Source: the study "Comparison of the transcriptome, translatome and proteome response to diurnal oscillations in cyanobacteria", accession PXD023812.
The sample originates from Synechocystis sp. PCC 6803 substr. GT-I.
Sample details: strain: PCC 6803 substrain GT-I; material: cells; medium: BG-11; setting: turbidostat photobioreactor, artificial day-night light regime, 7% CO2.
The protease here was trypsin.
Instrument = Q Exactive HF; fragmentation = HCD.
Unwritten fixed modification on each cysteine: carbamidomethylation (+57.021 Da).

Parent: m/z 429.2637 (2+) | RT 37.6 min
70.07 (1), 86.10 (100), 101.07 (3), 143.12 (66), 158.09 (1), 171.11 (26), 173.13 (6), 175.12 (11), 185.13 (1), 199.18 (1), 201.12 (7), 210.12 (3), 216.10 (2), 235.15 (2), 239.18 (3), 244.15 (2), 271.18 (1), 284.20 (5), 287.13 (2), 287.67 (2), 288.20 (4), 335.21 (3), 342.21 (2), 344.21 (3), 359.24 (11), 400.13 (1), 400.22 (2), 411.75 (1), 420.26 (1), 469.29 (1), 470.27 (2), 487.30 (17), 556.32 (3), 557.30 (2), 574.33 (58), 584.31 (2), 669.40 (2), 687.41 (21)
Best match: GLLSQALR - secure
PTMs: none
Monoisotopic mass: 856.5131 Da
Explained intensity: 96%
Bonds covered: 6 of 7
Measured neutral mass: 856.513 Da
Peak assignments:
70.07 1 unassigned
86.10 100 Imm-L/I
101.07 3 Imm-Q
143.12 66 a2
158.09 1 y1-NH3
171.11 26 b2
173.13 6 int(LS-CO)
175.12 11 y1
185.13 1 int(AL)
199.18 1 unassigned
201.12 7 int(LS)
210.12 3 unassigned
216.10 2 int(SQ)
235.15 2 unassigned
239.18 3 unassigned
244.15 2 y4^2
271.18 1 y2-NH3
284.20 5 b3
287.13 2 int(SQA)
287.67 2 y5^2
288.20 4 y2
335.21 3 y6-H2O^2
342.21 2 y3-NH3
344.21 3 y6^2
359.24 11 y3
400.13 1 unassigned
400.22 2 int(LSQA)
411.75 1 unassigned
420.26 1 precursor-H2O^2
469.29 1 y4-H2O
470.27 2 y4-NH3
487.30 17 y4
556.32 3 y5-H2O
557.30 2 y5-NH3
574.33 58 y5
584.31 2 unassigned
669.40 2 y6-H2O
687.41 21 y6